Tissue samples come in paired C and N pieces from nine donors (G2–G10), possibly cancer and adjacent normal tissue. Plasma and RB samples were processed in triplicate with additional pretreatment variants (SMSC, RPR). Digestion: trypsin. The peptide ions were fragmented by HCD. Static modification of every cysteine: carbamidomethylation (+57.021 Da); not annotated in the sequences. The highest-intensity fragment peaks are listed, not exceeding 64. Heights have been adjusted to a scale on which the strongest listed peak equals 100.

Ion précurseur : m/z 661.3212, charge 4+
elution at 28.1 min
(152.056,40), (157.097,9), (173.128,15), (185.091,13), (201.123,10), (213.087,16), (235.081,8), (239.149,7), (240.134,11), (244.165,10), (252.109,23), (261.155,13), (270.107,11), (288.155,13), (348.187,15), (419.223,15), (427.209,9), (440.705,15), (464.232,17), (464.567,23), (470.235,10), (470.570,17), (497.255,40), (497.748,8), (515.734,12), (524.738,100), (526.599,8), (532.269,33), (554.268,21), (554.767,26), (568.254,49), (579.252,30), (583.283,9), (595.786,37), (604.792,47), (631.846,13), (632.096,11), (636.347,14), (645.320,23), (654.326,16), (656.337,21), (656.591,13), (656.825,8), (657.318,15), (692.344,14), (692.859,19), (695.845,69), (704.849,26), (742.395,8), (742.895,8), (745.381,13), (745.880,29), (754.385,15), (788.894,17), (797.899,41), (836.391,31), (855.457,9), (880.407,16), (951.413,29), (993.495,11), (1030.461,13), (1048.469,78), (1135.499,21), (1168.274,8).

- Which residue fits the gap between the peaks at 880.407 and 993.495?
  Between the peaks lies a gap of 113.088, matching leucine or isoleucine (L/I), for which the residue mass is 113.084.

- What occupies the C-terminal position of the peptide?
  K, that is, lysine.

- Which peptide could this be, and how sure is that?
  NHIGHTGYLNTVTVSPDGSLCASGGK
Probability: 99%

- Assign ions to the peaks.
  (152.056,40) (unassigned), (157.097,9) (int. SP-CO), (173.128,15) (int. TV-CO), (185.091,13) (int. SP), (201.123,10) (int. TV), (213.087,16) (int. PD), (235.081,8) (b2-NH3), (239.149,7) (unassigned), (240.134,11) (unassigned), (244.165,10) (unassigned), (252.109,23) (b2), (261.155,13) (y3), (270.107,11) (int. PDG), (288.155,13) (int. TVS), (348.187,15) (y4), (419.223,15) (y5), (427.209,9) (unassigned), (440.705,15) (b8 2+), (464.232,17) (unassigned), (464.567,23) (unassigned), (470.235,10) (b13 3+), (470.570,17) (unassigned), (497.255,40) (unassigned), (497.748,8) (unassigned), (515.734,12) (y11-H2O 2+), (524.738,100) (y11 2+), (526.599,8) (unassigned), (532.269,33) (b15 3+), (554.268,21) (b10 2+), (554.767,26) (b10 2+ iso1), (568.254,49) (y12 2+), (579.252,30) (y6), (583.283,9) (unassigned), (595.786,37) (b11-H2O 2+), (604.792,47) (b11 2+), (631.846,13) (unassigned), (632.096,11) (unassigned), (636.347,14) (unassigned), (645.320,23) (b12-H2O 2+), (654.326,16) (b12 2+), (656.337,21) (unassigned), (656.591,13) (unassigned), (656.825,8) (unassigned), (657.318,15) (unassigned), (692.344,14) (y7), (692.859,19) (unassigned), (695.845,69) (b13-H2O 2+), (704.849,26) (b13 2+), (742.395,8) (unassigned), (742.895,8) (unassigned), (745.381,13) (b14-H2O 2+), (745.880,29) (unassigned), (754.385,15) (b14 2+), (788.894,17) (b15-H2O 2+), (797.899,41) (b15 2+), (836.391,31) (y9), (855.457,9) (unassigned), (880.407,16) (b8), (951.413,29) (y10), (993.495,11) (b9), (1030.461,13) (y11-H2O), (1048.469,78) (y11), (1135.499,21) (y12), (1168.274,8) (unassigned).

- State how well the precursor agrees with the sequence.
  The expected m/z is 661.3211, making the error +0.1 ppm.

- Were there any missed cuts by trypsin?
  Count: 0.

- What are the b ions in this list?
  b2, b8, b9, b10, b11, b12, b13, b14 and b15.